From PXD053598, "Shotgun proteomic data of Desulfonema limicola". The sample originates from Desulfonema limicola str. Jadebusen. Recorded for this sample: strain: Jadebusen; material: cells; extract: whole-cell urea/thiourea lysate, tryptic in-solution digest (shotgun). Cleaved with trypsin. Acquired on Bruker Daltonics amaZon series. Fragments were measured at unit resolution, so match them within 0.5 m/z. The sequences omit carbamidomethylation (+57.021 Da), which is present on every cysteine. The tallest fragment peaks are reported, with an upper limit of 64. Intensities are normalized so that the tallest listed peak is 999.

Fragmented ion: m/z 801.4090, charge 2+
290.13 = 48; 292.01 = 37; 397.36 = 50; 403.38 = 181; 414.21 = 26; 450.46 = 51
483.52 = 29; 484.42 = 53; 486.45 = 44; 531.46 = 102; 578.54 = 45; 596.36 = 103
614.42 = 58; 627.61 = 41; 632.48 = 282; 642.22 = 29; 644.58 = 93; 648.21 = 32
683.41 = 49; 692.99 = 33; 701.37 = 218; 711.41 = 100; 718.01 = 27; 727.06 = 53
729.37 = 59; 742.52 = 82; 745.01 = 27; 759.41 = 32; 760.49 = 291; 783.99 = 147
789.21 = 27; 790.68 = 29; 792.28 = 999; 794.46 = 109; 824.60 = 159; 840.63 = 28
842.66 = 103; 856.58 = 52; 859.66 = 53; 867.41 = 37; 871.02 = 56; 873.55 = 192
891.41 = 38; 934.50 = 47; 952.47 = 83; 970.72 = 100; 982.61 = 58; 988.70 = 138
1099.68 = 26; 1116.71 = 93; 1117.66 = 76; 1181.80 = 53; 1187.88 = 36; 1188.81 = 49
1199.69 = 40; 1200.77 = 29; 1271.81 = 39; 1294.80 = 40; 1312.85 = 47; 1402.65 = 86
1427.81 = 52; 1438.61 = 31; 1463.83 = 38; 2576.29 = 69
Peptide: LSLTAQDIQTQLDR (very strong, 99%)
Modified residues: none
Monoisotopic mass: 1600.8420 Da
Mass error: -24.1 ppm
Intensity explained: 71%
Cleavages seen: 11 of 13
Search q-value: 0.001
Protein match: Chorismate synthase (aroC, A0A975BA47)
Residues: 33-46
Organism: Desulfonema limicola
Observed mass: 1600.803 Da
Peak identities: 290.13 [y2] | 397.36 [b4-H2O] | 403.38 [y3] | 486.45 [b5] | 531.46 [y4] | 596.36 [b6-H2O] | 632.48 [y5] | 701.37 [y12++ or a7] | 711.41 [b7-H2O] | 729.37 [b7] | 742.52 [y6-H2O] | 745.01 [y13++] | 760.49 [y6] | 792.28 [precursor-H2O++] | 824.60 [b8-H2O] | 842.66 [b8] | 856.58 [y7-NH3] | 873.55 [y7] | 952.47 [b9-H2O] | 970.72 [b9] | 988.70 [y8] | 1099.68 [y9-NH3] | 1116.71 [y9] | 1117.66 [y9 M+1] | 1181.80 [b11-H2O] | 1187.88 [y10] | 1199.69 [b11] | 1200.77 [b11 M+1] | 1271.81 [y11-NH3] | 1294.80 [b12-H2O] | 1312.85 [b12] | 1427.81 [b13]